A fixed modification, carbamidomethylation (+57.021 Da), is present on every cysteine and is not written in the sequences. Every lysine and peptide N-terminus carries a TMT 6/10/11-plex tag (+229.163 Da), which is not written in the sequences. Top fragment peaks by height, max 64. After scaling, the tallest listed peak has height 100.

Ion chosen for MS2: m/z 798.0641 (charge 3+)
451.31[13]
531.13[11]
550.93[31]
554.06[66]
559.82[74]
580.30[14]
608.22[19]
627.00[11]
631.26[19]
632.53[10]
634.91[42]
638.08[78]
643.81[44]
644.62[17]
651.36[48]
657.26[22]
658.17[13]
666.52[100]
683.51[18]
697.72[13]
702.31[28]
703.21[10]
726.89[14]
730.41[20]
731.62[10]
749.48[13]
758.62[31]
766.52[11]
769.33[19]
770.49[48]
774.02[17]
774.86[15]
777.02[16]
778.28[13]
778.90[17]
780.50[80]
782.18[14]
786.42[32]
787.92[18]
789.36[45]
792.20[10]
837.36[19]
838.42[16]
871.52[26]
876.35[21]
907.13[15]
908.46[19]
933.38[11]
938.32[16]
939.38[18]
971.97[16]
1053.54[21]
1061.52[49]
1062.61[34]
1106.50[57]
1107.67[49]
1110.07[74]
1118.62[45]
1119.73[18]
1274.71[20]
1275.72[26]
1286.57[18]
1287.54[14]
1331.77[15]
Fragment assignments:
y3+ 451.31
b11-H2O++ 550.93
b11++ 559.82
y4+ 580.30
b12++ 608.22
b5+ 631.26
b13-H2O++ 634.91
y11++ 638.08
b13++ 643.81
y5+ 651.36
y12++ 666.52
b14-H2O++ 683.51
b6+ 702.31
b6+ iso1 703.21
y13++ 730.41
y14++ 758.62
b16-H2O++ 769.33
b16++ 778.28
b7+ 789.36
parent-H2O+++ 792.20
y6+ 837.36
b17++ 871.52
b8+ 876.35
b18++ 907.13
y7+ 908.46
b9+ 933.38
b10+ 1061.52
b10+ iso1 1062.61
y9+ 1106.50
y9+ iso1 1107.67
b11+ 1118.62
b11+ iso1 1119.73
y11+ 1274.71
b13+ 1286.57
b13+ iso1 1287.54
y12+ 1331.77
Leading candidate: TGGGEASSGQGPAPTAWAEYIR
ID confidence: very strong
Molecular formula: C101[13C]4H159N28[15N]O35; Calculated monoisotopic mass: 2391.1658 Da; Error: +2.0 ppm; Source protein: 5'-nucleotidase (PAPYR_6480, A0ABQ8UFC8); Order not shown by the fragments: T1-E5, P14-T15, Y20-R22

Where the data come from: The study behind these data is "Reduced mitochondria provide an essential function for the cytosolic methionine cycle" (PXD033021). Species: Paratrimastix pyriformis. Experimental condition: material: cells; tmt channels: differential centrifugation subcellular fractions (LOPIT). Cleaved with trypsin. Tandem mass spectra were obtained on Orbitrap Fusion by means of CID fragmentation. Fragment m/z values are accurate only to about 0.5.